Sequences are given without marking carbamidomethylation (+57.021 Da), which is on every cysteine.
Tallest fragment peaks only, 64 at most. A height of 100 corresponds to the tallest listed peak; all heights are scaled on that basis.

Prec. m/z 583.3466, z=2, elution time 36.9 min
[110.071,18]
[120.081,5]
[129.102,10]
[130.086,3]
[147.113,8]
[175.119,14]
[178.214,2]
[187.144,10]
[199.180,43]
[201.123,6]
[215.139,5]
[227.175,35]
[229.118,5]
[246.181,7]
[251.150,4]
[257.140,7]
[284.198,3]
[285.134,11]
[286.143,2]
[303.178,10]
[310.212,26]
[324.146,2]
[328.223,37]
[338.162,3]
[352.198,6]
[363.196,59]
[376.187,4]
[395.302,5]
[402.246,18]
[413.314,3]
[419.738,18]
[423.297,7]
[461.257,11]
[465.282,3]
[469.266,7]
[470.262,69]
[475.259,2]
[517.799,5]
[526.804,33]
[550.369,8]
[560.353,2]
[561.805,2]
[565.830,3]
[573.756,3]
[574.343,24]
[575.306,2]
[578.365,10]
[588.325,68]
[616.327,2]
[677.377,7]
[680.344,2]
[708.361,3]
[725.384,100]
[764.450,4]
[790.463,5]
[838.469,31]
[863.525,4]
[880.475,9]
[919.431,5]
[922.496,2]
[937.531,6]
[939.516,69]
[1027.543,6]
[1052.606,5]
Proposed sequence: LLTIHWVQR
Confidence in the match: 99%
Calculated monoisotopic mass: 1164.6768 Da
Share of listed intensity explained: 84%
Bonds covered: 8 of 8
Residues whose order the peaks leave open: none
Ions assigned:
y5: 725.384
y7: 939.516
y7(2+): 470.262
y4: 588.325
y5(2+): 363.196
a2: 199.180
b3: 328.223
b2: 227.175
y8(2+): 526.804
y6: 838.469
b3-18: 310.212
p-18(2+): 574.343
imm(H): 110.071
y3: 402.246
y6(2+): 419.738
y1: 175.119
y7-18(2+): 461.257
b5: 578.365
y2: 303.178
internal LT-28: 187.144
a5: 550.369
b4-18: 423.297
internal TIH: 352.198
internal LT: 215.139
y8-18(2+): 517.799
y8: 1052.606
internal IH: 251.150
b6: 764.450
y5-17: 708.361
internal LTIH: 465.282
internal HW: 324.146
b5-18: 560.353
y7-17: 922.496

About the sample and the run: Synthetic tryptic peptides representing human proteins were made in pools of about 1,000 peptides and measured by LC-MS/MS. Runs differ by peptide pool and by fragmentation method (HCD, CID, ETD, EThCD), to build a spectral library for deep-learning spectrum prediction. Conditions of this sample: run type: standard; material: synthetic tryptic peptide pool. Instrument: Orbitrap Fusion ETD; fragmentation: HCD. Material: synthetic peptides.